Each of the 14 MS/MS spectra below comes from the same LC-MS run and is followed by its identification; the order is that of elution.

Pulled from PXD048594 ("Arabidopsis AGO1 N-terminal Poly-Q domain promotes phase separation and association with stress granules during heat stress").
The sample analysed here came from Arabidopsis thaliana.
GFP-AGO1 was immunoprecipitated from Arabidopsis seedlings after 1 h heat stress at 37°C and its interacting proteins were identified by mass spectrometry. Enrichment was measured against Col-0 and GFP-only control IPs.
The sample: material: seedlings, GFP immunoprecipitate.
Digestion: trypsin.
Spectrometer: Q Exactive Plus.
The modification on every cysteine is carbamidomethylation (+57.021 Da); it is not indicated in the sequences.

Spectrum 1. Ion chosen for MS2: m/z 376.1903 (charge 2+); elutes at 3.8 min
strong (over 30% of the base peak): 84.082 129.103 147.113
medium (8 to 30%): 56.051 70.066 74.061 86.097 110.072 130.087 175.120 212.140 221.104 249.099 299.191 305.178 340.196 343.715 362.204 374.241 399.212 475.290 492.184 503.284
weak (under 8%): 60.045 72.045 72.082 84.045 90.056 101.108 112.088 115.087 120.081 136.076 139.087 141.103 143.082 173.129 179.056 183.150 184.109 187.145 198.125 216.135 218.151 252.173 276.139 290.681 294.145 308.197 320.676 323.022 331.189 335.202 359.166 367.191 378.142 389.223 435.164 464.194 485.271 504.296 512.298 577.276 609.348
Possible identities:
* [Gln->pyro-Glu]-QHEGGIK, probability 0.99
From protein: Oleosin 5 (At3g01570, Q9SS98); Residues: 18-24; Order taken from the database: none
Marked peaks: 129.10: y1-18, 84.08: K-17 immonium, 147.11: y1, 130.09: y1-17, 249.10: b2, 86.10: L/I immonium, 492.18: b5, 221.10: a2, 110.07: H immonium, 374.24: y4, 503.28: y5, 367.19: prec-18^2, 378.14: b3, 435.16: b4, 101.11: K immonium, 485.27: y5-18, 84.05: a1, 320.68: y6^2, 464.19: a5

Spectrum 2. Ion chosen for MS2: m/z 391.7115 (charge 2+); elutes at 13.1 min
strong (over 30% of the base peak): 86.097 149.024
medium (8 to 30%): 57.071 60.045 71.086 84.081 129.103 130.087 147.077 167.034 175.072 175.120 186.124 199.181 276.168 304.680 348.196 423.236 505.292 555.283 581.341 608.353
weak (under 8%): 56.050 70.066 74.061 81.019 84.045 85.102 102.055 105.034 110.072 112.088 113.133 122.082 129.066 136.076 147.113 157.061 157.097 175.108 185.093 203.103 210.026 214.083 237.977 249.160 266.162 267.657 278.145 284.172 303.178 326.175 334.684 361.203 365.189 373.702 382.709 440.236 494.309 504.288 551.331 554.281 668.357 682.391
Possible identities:
* SSGKFTR, probability 0.99
Order taken from the database: none
Marked peaks: 423.24: y3, 348.20: y6^2, 147.08: a2, 608.35: y5, 304.68: y5^2, 60.05: a1, 276.17: y2, 175.12: y1, 84.08: K-17 immonium, 175.07: b2, 74.06: T immonium, 382.71: prec-18^2, 551.33: y4, 214.08: b3-18, 157.06: b2-18, 112.09: R-17 immonium, 267.66: y4-17^2

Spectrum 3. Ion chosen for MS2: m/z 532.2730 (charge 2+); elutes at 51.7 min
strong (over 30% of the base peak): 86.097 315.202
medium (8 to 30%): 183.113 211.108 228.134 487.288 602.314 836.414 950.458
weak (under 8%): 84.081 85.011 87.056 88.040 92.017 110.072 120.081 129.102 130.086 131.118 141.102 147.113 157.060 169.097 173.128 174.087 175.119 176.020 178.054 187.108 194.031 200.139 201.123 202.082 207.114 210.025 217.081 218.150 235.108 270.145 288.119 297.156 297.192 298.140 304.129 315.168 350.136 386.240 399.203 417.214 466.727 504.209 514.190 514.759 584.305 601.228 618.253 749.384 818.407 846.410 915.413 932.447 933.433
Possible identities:
* INSFDTAPAK, probability 0.99
Order taken from the database: none
Marked peaks: 86.10: L/I immonium, 315.20: y3, 836.41: y8, 228.13: b2, 602.31: y6, 950.46: y9, 211.11: b2-17, 487.29: y5, 749.38: y7, 147.11: y1, 129.10: y1-18, 386.24: y4, 200.14: a2, 933.43: y9-17, 84.08: K-17 immonium, 120.08: F immonium, 141.10: internal AP-28, 87.06: N immonium, 202.08: internal NS, 297.19: y3-18, 218.15: y2, 315.17: b3, 169.10: internal AP, 130.09: y1-17, 297.16: b3-18, 207.11: internal SF-28, 174.09: internal NS-28, 932.45: y9-18, 818.41: y8-18, 217.08: internal DT, 466.73: y9-18^2, 270.15: internal TAP, 88.04: D immonium, 584.31: y6-18, 288.12: internal DTA, 235.11: internal SF, 201.12: y2-17, 298.14: b3-17, 350.14: internal SFD

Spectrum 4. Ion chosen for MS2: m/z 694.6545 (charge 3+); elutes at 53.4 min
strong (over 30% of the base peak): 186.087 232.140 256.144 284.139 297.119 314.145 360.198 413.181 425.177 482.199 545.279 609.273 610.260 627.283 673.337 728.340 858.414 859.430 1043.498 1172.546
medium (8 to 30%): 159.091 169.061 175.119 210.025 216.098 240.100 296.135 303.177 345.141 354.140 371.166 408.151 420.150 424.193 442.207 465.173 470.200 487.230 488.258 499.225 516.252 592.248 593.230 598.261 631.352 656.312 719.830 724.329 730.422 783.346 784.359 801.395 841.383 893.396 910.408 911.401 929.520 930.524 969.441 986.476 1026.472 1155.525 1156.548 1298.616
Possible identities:
* QGQQGQPWEGQGQQGQQGR, probability 0.99
Order taken from the database: Q1-G2
Marked peaks: 858.41: y8, 545.28: y5, 1043.50: y10, 297.12: b3-17, 673.34: y6, 314.15: b3, 627.28: b6, 284.14: internal PW, 186.09: b2, 256.14: internal PW-28, 232.14: y2, 1172.55: y11, 610.26: b6-17, 413.18: internal PWE, 482.20: b5-17, 609.27: b6-18, 425.18: b4-17, 360.20: y3, 728.34: y13^2, 499.23: b5, 159.09: W immonium, 801.40: y7, 169.06: b2-17, 598.26: internal PWEGQ, 442.21: b4, 1026.47: y10-17, 656.31: y6-17, 986.48: y9, 841.38: y8-17, 296.14: b3-18, 175.12: y1, 719.83: y13-17^2, 424.19: b4-18, 893.40: b8-17, 488.26: y4, 910.41: b8, 724.33: b7, 969.44: y9-17, 371.17: internal GQQG, 470.20: internal PWEG
Apparently also in the isolation window: TNENAQVNTLAGR [z=2] - 216.10: b2, 303.18: y3, 345.14: b3, 631.35: y6, 730.42: y7, 929.52: y9

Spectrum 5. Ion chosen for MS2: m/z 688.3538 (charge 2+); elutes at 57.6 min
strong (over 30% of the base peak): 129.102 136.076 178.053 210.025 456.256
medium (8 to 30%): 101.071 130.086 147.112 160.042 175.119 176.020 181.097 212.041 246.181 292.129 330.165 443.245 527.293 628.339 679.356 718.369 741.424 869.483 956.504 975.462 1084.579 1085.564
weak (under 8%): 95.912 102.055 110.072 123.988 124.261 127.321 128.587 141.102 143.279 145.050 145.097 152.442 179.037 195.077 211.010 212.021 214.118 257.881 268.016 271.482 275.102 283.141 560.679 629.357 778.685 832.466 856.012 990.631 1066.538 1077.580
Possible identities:
* YQQSQLTAPPSR, probability 0.99
Order taken from the database: Y1-Q2, Q3-S4, P9-S11
Marked peaks: 136.08: Y immonium, 456.26: y4, 1084.58: y10, 628.34: y6, 292.13: b2, 101.07: Q immonium, 175.12: y1, 869.48: y8, 741.42: y7, 527.29: y5, 275.10: b2-17

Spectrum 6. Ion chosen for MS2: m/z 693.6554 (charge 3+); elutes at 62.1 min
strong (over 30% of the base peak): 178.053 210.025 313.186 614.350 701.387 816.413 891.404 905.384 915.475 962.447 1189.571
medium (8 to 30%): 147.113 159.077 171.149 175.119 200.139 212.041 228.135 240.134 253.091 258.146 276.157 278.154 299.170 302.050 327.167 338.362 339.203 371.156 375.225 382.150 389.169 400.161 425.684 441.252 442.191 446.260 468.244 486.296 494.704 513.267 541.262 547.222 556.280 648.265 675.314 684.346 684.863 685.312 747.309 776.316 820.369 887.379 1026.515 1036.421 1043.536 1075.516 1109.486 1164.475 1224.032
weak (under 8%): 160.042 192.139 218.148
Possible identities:
* ASTEKEGDSMQVDSPAAVEK, probability 0.99
Order taken from the database: A1-S2, T3-E4, K5-S9, P15-A16
Marked peaks: 816.41: y8, 915.48: y9, 905.38: b9, 614.35: y6, 701.39: y7, 147.11: y1, 1043.54: y10, 887.38: b9-18, 684.35: y7-17, 200.14: internal QV-28, 1026.52: y10-17, 159.08: b2, 1164.48: b11, 276.16: y2, 446.26: y4, 513.27: y10-18^2, 375.23: y3, 228.14: internal QV, 685.31: b7-18, 258.15: y2-18, 1036.42: b10, 371.16: b4-18, 327.17: internal SPAA, 240.13: internal PAA, 299.17: y6-17^2, 389.17: b4, 339.20: internal PAAV, 468.24: internal PAAVE
Apparently also in the isolation window: VVNIAAEEDQTAK [z=2] - 218.15: y2, 313.19: b3, 820.37: y7, 891.40: y8, 962.45: y9, 1189.57: y11

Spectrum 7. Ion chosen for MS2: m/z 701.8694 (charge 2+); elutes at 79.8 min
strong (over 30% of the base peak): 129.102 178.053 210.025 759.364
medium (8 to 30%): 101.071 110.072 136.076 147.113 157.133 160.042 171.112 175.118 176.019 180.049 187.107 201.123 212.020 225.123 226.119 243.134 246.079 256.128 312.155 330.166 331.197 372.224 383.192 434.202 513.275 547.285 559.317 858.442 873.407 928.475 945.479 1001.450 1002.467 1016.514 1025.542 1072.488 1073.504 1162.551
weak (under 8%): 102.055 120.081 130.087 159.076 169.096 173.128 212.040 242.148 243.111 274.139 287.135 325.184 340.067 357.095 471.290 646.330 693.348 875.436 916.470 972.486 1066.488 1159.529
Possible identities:
* VSSIASGGSWVGPAK, probability 0.99
Order taken from the database: V1-S2, G7-W10, G12-A14
Marked peaks: 129.10: y1-18, 1016.51: y11, 945.48: y10, 147.11: y1, 256.13: b3-18, 372.22: y4, 201.12: y2-17, 858.44: y9, 187.11: b2, 274.14: b3, 130.09: y1-17, 169.10: b2-18, 471.29: y5

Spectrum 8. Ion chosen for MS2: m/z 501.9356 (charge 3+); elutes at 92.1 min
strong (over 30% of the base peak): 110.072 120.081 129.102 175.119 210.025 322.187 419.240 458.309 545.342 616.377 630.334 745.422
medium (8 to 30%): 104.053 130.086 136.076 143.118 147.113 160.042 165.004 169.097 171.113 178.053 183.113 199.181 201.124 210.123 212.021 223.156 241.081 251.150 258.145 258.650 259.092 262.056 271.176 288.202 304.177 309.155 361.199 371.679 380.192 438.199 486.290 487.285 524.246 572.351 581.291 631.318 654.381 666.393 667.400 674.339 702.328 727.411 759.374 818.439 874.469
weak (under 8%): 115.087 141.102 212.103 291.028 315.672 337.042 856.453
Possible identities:
* HIAPPNEEASGLLR, probability 0.99
Order taken from the database: H1-I2, G11-L12
Marked peaks: 616.38: y6, 545.34: y5, 110.07: H immonium, 322.19: b3, 458.31: y4, 419.24: b4, 745.42: y7, 630.33: b6, 175.12: y1, 874.47: y8, 759.37: b7, 251.15: b2, 304.18: b3-18, 380.19: b7^2, 258.65: b5^2, 288.20: y2, 438.20: internal PPNE, 223.16: a2, 309.16: internal PPN, 143.12: internal GL-28, 241.08: internal EE-18, 371.68: b7-17^2, 727.41: y7-18, 258.15: internal SGL, 169.10: internal AP, 271.18: y2-17, 171.11: internal GL, 259.09: internal EE, 210.12: b4^2, 212.10: internal PN, 315.67: b6^2, 856.45: y8-18, 141.10: internal AP-28

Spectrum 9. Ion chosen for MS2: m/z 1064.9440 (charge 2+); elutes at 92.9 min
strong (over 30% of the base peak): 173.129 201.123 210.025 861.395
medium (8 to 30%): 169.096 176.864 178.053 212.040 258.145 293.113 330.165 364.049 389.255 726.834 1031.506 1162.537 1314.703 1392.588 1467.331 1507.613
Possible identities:
* SIEYEDDDMAVDDQDIQK, probability 0.90
Order taken from the database: S1-I2, Y4-E5, A10-V11, D12-K18
Marked peaks: 861.40: y7, 173.13: a2, 201.12: b2, 1507.61: y13, 1031.51: y9, 330.17: b3, 293.11: internal EY, 258.15: y2-17, 1162.54: y10, 1392.59: y12

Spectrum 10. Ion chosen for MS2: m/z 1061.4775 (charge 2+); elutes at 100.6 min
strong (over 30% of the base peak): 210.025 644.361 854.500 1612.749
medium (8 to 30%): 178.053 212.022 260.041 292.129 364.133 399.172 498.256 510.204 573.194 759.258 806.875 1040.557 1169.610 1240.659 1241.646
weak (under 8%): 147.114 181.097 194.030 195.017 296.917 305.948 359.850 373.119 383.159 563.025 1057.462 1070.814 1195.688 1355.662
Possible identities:
* MSYQPCDAEGEPLPGTELK, probability 0.90
Order taken from the database: M1-Q4, P5-C6, G10-E11, P12-L13, P14-L18
Marked peaks: 1612.75: y15, 644.36: y6, 854.50: y8, 364.13: b3-18, 806.88: y15^2, 292.13: internal YQ, 1040.56: y10, 1169.61: y11, 510.20: b4, 573.19: internal PCDAE, 498.26: internal PGTEL, 1240.66: y12, 1355.66: y13, 373.12: internal PCD, 147.11: y1

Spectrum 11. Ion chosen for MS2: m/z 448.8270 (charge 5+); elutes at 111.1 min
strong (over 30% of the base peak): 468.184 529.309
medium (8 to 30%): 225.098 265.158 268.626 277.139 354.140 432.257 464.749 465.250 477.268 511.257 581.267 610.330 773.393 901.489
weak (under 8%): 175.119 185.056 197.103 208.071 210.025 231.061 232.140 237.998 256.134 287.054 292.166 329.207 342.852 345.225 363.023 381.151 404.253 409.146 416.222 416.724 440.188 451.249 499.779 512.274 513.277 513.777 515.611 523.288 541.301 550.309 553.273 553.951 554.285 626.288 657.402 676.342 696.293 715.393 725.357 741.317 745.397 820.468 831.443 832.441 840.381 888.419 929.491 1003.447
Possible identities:
* SHENIDDPARADVYKPSLGR, probability 0.99
Order taken from the database: S1-H2, P8-V13
Marked peaks: 529.31: y5, 468.18: b4, 225.10: b2, 265.16: y5^2, 354.14: b3, 477.27: y13^3, 432.26: y4, 610.33: internal PARADV, 581.27: b5, 175.12: y1, 292.17: internal YK, 440.19: a4, 657.40: y6, 554.29: y15^3 13C, 329.21: y6^2, 231.06: internal DD, 553.27: a5, 345.23: y3, 696.29: b6, 553.95: y15^3, 197.10: a2, 715.39: y13^2, 232.14: y2, 515.61: y14^3, 820.47: y7, 381.15: internal HEN

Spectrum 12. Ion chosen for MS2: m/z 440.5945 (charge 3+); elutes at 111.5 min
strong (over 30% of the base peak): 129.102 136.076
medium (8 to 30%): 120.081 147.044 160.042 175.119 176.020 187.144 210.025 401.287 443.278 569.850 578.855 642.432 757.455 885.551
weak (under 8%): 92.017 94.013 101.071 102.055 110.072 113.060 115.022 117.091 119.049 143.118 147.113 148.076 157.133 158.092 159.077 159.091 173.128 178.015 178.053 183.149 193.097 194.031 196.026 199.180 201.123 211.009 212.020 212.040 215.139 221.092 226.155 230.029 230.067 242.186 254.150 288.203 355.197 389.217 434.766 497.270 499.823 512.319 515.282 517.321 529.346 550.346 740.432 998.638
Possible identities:
* YGTIKDLQILR, probability 0.99
Order taken from the database: none
Marked peaks: 136.08: Y immonium, 757.46: y6, 175.12: y1, 885.55: y7, 443.28: y7^2, 401.29: y3, 569.85: y10-18^2, 578.86: y10^2, 642.43: y5, 187.14: internal TI-28, 288.20: y2, 529.35: y4, 221.09: b2, 101.07: Q immonium, 499.82: y8^2, 193.10: a2, 434.77: y7-17^2, 512.32: y4-17, 159.08: internal GT, 550.35: y9^2, 740.43: y6-17, 215.14: internal TI, 158.09: y1-17, 242.19: internal IK, 998.64: y8

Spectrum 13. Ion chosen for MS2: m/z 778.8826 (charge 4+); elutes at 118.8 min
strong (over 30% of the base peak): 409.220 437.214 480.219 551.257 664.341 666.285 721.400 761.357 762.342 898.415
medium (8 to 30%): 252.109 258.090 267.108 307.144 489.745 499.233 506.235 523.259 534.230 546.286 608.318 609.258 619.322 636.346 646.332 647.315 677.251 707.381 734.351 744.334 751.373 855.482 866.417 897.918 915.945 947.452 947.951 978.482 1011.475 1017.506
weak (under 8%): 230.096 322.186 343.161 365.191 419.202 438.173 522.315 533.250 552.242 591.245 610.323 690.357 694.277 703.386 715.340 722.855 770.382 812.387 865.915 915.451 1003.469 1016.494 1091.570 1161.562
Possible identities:
* IQHTQLPCLQVGNSNRPNYLPM[Oxidation]EVCK, probability 0.90
Order taken from the database: I1-Q5, P7-C8, G12-N13, S14-V24, C25-K26
Marked peaks: 898.42: y15^2 13C, 721.40: b6, 897.92: y15^2, 947.95: y16^2 13C, 307.14: y2, 947.45: y16^2, 608.32: b5, 978.48: b8, 489.75: b8^2, 915.95: b16-17^2 13C, 546.29: b9^2, 1011.48: y17^2, 610.32: b10^2, 1091.57: b9, 915.45: b16-17^2, 865.92: y15-64^2, 703.39: b6-18, 812.39: y13^2

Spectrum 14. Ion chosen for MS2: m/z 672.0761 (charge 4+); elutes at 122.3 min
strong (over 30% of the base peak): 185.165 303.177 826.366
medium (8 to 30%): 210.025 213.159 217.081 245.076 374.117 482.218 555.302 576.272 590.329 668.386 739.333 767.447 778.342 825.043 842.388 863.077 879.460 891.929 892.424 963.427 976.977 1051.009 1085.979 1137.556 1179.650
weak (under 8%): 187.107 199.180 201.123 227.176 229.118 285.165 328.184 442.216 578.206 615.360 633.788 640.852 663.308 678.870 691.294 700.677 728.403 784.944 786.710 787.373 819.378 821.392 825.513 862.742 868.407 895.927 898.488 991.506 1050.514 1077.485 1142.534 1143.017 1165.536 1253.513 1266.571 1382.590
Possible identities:
* VLDEEFGIVKGTMTTTHSYTGDQR, probability 0.99
Order taken from the database: G7-I8, G11-M13, T20-D22, Q23-R24
Marked peaks: 303.18: y2, 185.17: a2, 826.37: y7, 213.16: b2, 892.42: y16^2 13C, 739.33: y6, 842.39: y15^2, 245.08: internal DE, 374.12: internal DEE, 976.98: y18^2, 778.34: y14^2, 217.08: internal DE-28, 825.04: y22^3, 891.93: y16^2, 963.43: y8, 1051.01: y19^2 13C, 863.08: y23^3 13C, 482.22: y8^2, 576.27: y5, 1050.51: y19^2, 229.12: internal LD, 328.18: b3, 700.68: y19^3, 201.12: internal LD-28, 633.79: y11^2, 862.74: y23^3, 1266.57: y11, 285.17: y2-18, 786.71: y21^3